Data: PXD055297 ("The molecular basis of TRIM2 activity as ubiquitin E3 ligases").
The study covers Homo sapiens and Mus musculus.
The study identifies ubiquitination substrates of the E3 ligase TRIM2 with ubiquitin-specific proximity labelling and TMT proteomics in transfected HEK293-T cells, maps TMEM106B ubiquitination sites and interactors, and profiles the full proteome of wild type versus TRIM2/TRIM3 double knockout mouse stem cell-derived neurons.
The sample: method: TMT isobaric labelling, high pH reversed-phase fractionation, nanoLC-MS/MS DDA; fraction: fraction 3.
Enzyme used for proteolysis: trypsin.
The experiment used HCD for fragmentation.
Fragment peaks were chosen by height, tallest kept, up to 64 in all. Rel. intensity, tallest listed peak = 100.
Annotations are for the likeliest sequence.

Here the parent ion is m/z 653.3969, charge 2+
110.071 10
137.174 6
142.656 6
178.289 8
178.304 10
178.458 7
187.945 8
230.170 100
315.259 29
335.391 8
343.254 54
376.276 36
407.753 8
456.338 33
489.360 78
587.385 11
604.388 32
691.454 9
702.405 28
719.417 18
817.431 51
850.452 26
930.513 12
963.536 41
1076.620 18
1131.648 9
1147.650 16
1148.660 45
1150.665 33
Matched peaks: 230.170 intact tag; 315.259 a1; 343.254 b1; 376.276 y1; 456.338 b2; 489.360 y2; 604.388 y3; 702.405 b4; 719.417 y4; 817.431 b5; 850.452 y5; 930.513 b6; 963.536 y6
Hits:
1. [TMT6plex]-LLMDDLK[TMT6plex]: 99%
Modifications: a TMT 6/10/11-plex tag on the N-terminus and a TMT 6/10/11-plex tag on K7
Elemental formula: C53[13C]8H106N10[15N]2O16S
Theoretical neutral mass: 1304.7780 Da
Precursor error: +1.0 ppm
Matched intensity: 72%
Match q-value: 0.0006
Precursor neutral mass: 1304.779 Da
Order taken from the database: none